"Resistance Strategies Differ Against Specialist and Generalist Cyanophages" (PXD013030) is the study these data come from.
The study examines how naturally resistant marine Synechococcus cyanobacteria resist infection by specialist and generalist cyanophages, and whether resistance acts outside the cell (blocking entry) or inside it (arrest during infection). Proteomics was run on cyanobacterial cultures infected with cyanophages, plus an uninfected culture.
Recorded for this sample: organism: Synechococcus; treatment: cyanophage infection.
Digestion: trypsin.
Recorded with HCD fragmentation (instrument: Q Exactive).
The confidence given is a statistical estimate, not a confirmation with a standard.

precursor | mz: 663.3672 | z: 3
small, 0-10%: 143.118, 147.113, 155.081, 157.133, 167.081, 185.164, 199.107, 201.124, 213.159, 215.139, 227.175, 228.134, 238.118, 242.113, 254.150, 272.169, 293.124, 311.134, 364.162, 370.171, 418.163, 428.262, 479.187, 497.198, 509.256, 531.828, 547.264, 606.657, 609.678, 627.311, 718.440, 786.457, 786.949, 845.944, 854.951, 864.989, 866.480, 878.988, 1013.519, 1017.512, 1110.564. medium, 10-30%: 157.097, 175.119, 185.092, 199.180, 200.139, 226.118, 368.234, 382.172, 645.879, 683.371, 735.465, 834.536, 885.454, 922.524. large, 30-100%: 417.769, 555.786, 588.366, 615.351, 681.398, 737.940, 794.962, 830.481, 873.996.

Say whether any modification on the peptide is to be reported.
None.

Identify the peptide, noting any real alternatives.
{"SGPSANIADIIDVPLPRPR": "99%"}

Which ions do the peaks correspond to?
mz,ion
681.398,y12(2+)
417.769,y7(2+)
794.962,y14(2+)
615.351,y17(3+)
873.996,y16(2+)
830.481,y15(2+)
737.940,y13(2+)
588.366,y10(2+)
645.879,y11(2+)
735.465,y6
834.536,y7
382.172,b5-H2O
922.524,y17(2+)
199.180,int. II-CO
157.097,int. PS-CO
185.092,int. PS
175.119,y1
368.234,y6(2+)
200.139,int. NI-CO
370.171,int. PSAN
167.081,int. PS-H2O
497.198,b6-NH3
311.134,b4-H2O
718.440,y6-NH3
228.134,int. NI
227.175,int. II
242.113,b3
155.081,int. GP
531.828,y9(2+)
627.311,b7
272.169,y2
864.989,y16-H2O(2+)